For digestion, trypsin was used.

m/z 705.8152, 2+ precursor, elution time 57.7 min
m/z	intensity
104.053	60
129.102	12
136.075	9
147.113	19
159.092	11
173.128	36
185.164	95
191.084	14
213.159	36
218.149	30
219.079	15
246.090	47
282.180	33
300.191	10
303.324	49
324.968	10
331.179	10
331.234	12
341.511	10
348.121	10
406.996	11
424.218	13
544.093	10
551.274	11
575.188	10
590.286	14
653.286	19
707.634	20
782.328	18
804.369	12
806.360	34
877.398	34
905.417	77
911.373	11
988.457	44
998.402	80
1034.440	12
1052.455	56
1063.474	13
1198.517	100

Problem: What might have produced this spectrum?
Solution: GGMIM(ox)TNDEDIAK
Probability correct: 0.99
Other contenders: none

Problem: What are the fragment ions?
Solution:
104.053,M immonium
129.102,y1-H2O+
147.113,y1+
218.149,y2+
246.090,b3+
331.234,y3+
804.369,y7+
905.417,y8+
988.457,y9-CH4SO+
1034.440,y9-H2O+
1052.455,y9+